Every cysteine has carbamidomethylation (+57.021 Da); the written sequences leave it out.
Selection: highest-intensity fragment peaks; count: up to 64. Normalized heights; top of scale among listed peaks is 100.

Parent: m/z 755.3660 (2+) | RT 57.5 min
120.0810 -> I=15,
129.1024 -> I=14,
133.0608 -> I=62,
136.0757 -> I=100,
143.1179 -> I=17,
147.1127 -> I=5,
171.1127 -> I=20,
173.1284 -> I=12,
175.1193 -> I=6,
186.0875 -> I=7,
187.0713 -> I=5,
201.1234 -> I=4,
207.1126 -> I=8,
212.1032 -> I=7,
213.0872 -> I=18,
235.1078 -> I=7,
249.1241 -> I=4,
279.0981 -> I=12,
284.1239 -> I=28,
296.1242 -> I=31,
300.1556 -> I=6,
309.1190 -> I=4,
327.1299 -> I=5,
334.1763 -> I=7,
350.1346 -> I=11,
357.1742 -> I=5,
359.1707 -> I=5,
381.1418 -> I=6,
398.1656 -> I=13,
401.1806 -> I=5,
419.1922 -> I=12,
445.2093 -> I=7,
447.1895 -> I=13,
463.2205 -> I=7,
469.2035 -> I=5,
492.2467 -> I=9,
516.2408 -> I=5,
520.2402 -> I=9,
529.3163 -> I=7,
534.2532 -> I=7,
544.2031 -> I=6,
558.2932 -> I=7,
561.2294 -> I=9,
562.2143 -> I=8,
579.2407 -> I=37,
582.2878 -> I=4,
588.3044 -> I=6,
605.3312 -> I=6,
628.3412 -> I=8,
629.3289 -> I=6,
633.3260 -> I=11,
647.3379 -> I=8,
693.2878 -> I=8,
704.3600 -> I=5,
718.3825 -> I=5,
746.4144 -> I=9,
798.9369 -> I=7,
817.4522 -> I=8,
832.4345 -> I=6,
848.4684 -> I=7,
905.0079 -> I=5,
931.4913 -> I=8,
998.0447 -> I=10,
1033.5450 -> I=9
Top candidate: AVEGYLLANPDAYN
Est. probability: 0.99
Modifications: none
Monoisotopic mass: 1508.7147 Da
Error: +1.8 ppm
Cleavages seen: 10 of 13
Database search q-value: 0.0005
Neutral mass: 1508.717 Da
Annotated peaks: 136.0757 (Y immonium); 133.0608 (y1); 579.2407 (y5); 296.1242 (y2); 284.1239 (internal PDA); 171.1127 (b2); 213.0872 (internal PD); 143.1179 (a2); 398.1656 (internal ANPD); 447.1895 (internal PDAY); 279.0981 (y2-NH3); 633.3260 (b6); 350.1346 (y3-NH3); 492.2467 (a5); 561.2294 (y5-H2O); 520.2402 (b5); 746.4144 (b7); 817.4522 (b8); 562.2143 (y5-NH3); 931.4913 (b9); 207.1126 (internal AY-CO); 693.2878 (y6); 212.1032 (internal NP); 235.1078 (internal AY); 334.1763 (internal GYL); 463.2205 (internal EGYL); 186.0875 (internal AN); 605.3312 (a6); 300.1556 (b3); 357.1742 (b4); 187.0713 (internal EG); 327.1299 (internal NPD)

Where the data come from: enzyme=trypsin. Acquisition instrument: Q Exactive HF.